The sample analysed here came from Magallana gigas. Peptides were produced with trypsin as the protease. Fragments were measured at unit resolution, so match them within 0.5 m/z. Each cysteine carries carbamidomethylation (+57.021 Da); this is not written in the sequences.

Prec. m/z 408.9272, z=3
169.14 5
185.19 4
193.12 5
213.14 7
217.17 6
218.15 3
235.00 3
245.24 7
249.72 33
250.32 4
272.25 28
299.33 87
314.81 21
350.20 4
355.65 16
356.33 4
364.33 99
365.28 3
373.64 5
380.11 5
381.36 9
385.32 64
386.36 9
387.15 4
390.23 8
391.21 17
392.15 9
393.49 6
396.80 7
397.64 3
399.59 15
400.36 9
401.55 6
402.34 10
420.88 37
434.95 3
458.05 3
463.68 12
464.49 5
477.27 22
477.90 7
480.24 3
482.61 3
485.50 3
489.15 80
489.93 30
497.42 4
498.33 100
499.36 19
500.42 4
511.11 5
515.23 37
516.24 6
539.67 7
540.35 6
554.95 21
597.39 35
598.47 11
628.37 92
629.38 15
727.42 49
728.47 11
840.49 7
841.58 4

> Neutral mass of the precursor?
The m/z less the proton mass (1.00728), all multiplied by 3, is 1223.760 Da.

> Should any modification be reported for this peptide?
None.

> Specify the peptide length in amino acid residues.
11 amino acid residues.

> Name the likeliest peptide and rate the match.
  KGDTLIVILPR 99%

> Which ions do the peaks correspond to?
169.14 is b2-17, 272.25 is y2, 299.33 is y5(2+), 314.81 is b6(2+), 364.33 is b7(2+), 385.32 is y3, 386.36 is y3+i, 402.34 is b4, 420.88 is b8(2+), 477.27 is b9(2+), 498.33 is y4, 499.36 is y4+i, 515.23 is b5, 516.24 is b5+i, 597.39 is y5, 598.47 is y5+i, 628.37 is b6, 629.38 is b6+i, 727.42 is b7, 728.47 is b7+i, 840.49 is b8, 841.58 is b8+i

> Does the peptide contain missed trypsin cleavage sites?
It contains 1, located after K1.

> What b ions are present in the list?
b4, b5, b6, b7, b8 and b9.

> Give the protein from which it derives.
medium-chain acyl-CoA ligase (A0A8W8JF63), residues 148 to 158; it is shared, with other genes numbering 1.

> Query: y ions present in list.
y2, y3, y4 and y5.